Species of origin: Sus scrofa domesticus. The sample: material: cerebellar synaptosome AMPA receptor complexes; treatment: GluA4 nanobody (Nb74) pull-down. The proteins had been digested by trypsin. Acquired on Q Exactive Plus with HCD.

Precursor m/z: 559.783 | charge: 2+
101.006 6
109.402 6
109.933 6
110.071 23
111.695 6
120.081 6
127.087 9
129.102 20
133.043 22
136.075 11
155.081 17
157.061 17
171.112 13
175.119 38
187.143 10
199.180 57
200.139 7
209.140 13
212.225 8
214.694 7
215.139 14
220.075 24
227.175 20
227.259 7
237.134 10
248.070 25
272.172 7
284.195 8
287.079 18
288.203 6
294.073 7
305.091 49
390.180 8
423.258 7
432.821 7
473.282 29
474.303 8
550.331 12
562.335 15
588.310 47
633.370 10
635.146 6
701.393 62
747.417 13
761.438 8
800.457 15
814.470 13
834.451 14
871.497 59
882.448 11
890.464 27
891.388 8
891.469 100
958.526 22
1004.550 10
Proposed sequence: C[+57.0215]SGLIDNAIR (confidence 99%)
Monoisotopic mass: 1117.5550 Da; Bonds covered: 8 of 9; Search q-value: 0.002; Species: Sus scrofa; Neutral mass: 1117.551 Da
Peak identities: {"133.043": "a1", "171.112": "internal GL", "175.119": "y1", "199.180": "internal LI-CO", "220.075": "a2", "227.175": "internal LI", "248.070": "b2", "284.195": "internal GLI", "287.079": "b3-H2O", "288.203": "y2", "305.091": "b3", "473.282": "y4", "588.310": "y5", "701.393": "y6", "814.470": "y7", "871.497": "y8", "958.526": "y9"}